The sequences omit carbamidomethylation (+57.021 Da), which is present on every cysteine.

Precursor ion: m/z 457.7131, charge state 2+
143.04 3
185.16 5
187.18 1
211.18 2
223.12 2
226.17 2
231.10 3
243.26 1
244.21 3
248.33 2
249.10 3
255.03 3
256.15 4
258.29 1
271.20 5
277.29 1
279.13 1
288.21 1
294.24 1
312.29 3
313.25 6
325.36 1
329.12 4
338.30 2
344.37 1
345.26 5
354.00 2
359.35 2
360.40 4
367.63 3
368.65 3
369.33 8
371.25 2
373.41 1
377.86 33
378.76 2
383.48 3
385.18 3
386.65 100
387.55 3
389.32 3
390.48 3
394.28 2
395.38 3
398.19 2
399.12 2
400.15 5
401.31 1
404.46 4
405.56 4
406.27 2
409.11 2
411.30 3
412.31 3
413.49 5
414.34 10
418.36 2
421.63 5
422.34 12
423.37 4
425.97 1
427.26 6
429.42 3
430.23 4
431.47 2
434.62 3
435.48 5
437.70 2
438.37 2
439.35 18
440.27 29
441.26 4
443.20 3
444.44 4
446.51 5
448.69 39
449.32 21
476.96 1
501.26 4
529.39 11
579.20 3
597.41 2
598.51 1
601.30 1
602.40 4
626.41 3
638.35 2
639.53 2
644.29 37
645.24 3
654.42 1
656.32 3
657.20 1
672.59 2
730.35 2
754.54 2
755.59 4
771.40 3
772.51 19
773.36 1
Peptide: AAQDDTQR(+10.01)
Match probability: 0.99
Modifications: a heavy SILAC label on R8
Formula: C28[13C]6H57N9[15N]4O16
Calculated mass: 913.4129 Da
Precursor mass error: -1.4 ppm
Source protein: 2-oxoglutarate dehydrogenase E1 component (odhA, A6QGW6)
Labelled peaks:
y1	185.16
y2	313.25
y3	414.34
y4	529.39
y5	644.29
y6	772.51
y6++	386.65
y7++	422.34
b3	271.20
b5	501.26
b6	602.40
y5-H2O	626.41
y6-H2O++	377.86
b4-NH3	369.33
precursor-H2O++	448.69
y5 M+1	645.24
y6 M+1	773.36

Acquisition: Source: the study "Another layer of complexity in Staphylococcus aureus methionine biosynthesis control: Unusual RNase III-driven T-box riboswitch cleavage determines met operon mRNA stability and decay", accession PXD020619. The sample was prepared from Staphylococcus aureus subsp. aureus str. Newman. Proteins were subjected to digestion with trypsin. The fragments were produced by CID. Fragment m/z values are accurate only to about 0.5.